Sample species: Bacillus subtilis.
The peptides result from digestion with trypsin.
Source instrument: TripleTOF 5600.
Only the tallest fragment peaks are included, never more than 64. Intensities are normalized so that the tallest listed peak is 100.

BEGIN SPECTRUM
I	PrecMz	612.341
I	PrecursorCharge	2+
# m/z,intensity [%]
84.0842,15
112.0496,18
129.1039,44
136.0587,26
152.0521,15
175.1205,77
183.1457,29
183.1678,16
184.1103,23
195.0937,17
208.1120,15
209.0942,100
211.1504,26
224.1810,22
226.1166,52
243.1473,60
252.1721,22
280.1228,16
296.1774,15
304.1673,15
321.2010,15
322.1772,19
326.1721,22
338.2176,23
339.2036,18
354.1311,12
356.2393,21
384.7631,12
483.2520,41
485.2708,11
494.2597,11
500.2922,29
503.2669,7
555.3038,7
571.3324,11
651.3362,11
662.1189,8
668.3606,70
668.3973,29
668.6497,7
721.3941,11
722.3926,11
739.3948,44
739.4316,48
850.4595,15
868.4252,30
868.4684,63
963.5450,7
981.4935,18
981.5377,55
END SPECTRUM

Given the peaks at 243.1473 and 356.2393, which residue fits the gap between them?
The separation is 113.0920, consistent with leucine or isoleucine (L/I) at residue mass 113.0841.

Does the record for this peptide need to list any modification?
No, there is none to report.

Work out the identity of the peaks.
m/z 175.1205: y1
m/z 226.1166: b2-NH3
m/z 243.1473: b2
m/z 326.1721: y6-NH3²⁺
m/z 338.2176: b3-H2O
m/z 339.2036: b3-NH3
m/z 356.2393: b3
m/z 483.2520: y4-NH3
m/z 485.2708: b4
m/z 500.2922: y4
m/z 571.3324: y5
m/z 651.3362: y6-NH3
m/z 668.3606: y6
m/z 721.3941: y7-H2O
m/z 722.3926: y7-NH3
m/z 850.4595: y8-H2O
m/z 868.4684: y8
m/z 963.5450: y9-H2O
m/z 981.5377: y9

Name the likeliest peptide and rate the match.
- NKLEAPAPIDR, very strong, 99%

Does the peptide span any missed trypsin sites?
Yes, 1: after K2.